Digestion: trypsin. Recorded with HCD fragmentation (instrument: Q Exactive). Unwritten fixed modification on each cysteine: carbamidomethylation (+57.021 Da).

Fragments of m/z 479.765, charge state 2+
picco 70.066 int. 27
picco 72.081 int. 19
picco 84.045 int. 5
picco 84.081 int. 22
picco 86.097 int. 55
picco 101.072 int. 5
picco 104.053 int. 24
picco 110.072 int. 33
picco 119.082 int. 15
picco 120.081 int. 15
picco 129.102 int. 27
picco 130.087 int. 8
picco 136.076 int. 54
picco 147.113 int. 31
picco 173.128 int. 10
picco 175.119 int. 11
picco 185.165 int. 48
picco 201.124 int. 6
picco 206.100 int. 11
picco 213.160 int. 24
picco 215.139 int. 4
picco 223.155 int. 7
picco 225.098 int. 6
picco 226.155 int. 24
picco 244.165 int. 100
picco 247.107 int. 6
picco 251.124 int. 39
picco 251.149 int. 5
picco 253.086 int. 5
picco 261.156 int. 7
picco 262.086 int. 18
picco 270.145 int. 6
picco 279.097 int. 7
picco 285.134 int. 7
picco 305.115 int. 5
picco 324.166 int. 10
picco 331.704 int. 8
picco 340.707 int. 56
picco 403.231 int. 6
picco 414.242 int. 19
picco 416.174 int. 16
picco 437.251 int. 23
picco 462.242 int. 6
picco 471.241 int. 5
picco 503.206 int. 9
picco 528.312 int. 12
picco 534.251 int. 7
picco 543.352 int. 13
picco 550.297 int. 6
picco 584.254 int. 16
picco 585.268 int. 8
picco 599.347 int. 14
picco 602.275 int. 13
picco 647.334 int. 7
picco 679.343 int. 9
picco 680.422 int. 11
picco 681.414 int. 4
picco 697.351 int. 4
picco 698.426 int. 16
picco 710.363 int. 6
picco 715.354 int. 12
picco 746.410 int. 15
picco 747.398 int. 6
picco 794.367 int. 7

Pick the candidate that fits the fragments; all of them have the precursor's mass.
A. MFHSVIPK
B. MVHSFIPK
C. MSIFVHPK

Best fit: A
b and y ions matched in the spectrum: 9 for A, 5 for B and 4 for C.

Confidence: 99%
Interpreted peaks:
- imm. P, 70.066
- imm. V, 72.081
- imm. K-NH3, 84.081
- imm. L/I, 86.097
- imm. M, 104.053
- imm. H, 110.072
- imm. F, 120.081
- y1-H2O, 129.102
- y1-NH3, 130.087
- y1, 147.113
- internal VI-CO, 185.165
- internal VI, 213.160
- internal HS, 225.098
- y2-H2O, 226.155
- y2, 244.165
- a2, 251.124
- internal FH, 285.134
- internal HSV, 324.166
- y6-H2O++, 331.704
- y6++, 340.707
- y7++, 414.242
- b3, 416.174
- internal HSVI, 437.251
- b4, 503.206
- y5, 543.352
- b5, 602.275
- b6-H2O, 697.351
- b6, 715.354